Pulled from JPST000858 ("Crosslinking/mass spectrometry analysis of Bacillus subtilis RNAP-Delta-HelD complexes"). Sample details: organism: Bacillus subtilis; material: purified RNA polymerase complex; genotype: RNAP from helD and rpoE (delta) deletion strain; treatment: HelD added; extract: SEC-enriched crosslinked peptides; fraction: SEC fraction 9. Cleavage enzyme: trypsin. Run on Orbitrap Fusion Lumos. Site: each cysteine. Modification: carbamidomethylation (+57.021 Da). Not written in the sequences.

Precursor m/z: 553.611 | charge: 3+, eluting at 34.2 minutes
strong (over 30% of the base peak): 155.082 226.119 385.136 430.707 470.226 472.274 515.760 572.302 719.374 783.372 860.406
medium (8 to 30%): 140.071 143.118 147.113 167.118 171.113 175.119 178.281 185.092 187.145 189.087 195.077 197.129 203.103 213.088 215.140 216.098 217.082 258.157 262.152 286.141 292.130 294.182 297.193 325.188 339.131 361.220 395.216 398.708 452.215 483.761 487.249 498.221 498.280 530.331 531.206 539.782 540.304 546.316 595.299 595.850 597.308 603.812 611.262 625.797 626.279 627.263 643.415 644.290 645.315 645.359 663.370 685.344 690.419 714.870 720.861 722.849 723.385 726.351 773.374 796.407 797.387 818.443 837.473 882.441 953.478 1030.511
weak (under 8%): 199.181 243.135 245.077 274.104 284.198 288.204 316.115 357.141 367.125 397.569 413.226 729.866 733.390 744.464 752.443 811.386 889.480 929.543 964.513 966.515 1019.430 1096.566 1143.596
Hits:
1) ETGDILGISQM(+15.99)HVSR	weak
2) ETGDLLGISQM(+15.99)HVSR	weak
These differ only by I and L, which have the same mass.
Observed mass: 1657.811 Da
Ion assignments, taking the likeliest candidate: y1 175.119; a2 203.103; b2-H2O 213.088; y2 262.152; int. TGD 274.104; int. ILG 284.198; int. GDI 286.141; y3 361.220; b4-H2O 385.136; y7-CH4SO++ 398.708; y7++ 430.707; y9-CH4SO++ 483.761; y8++ 487.249; b5-H2O 498.221; y4 498.280; y9++ 515.760; y10-CH4SO++ 540.304; y10++ 572.302; y5 645.315; y13++ 714.870; y6 773.374; y7-CH4SO 796.407; y7 860.406; y9-CH4SO 966.515; y9 1030.511; y10 1143.596